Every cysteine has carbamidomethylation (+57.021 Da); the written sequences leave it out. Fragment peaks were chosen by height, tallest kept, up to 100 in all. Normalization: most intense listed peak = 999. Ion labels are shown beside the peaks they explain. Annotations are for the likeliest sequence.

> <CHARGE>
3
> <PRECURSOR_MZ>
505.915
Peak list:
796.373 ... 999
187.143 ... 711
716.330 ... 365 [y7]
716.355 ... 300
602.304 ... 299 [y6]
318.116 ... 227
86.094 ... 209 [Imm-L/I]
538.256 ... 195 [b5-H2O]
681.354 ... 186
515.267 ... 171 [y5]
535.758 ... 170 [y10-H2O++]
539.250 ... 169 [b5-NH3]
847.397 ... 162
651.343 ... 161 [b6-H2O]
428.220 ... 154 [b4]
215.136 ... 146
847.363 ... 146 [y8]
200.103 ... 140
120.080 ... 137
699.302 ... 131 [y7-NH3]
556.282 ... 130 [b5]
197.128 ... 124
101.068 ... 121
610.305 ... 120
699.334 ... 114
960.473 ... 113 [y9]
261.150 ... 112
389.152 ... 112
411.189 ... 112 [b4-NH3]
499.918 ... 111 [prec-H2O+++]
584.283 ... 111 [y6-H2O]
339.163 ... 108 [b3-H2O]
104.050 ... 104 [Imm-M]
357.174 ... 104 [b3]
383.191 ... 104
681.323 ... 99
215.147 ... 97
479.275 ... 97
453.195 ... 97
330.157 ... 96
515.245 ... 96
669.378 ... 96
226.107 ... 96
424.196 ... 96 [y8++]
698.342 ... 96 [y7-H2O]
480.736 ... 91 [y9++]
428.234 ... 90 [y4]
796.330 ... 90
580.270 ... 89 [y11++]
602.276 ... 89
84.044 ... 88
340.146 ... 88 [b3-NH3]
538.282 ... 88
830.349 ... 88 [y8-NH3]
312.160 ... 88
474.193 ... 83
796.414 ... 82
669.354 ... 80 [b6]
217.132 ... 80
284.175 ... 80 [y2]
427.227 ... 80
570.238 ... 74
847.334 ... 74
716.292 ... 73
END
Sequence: QDLAQLMNSSGSHK [confident, 99%]
Chemical formula: C61H102N20O23S
Explained intensity: 41%
Bond coverage: 9 of 13
Measured neutral mass: 1514.723 Da
Stretches of unproven order: Q1-L3, G11-S12, H13-K14

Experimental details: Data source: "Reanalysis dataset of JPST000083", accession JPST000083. Sample source (organism): Homo sapiens. The sample was digested using trypsin. MS/MS acquired on TripleTOF 5600.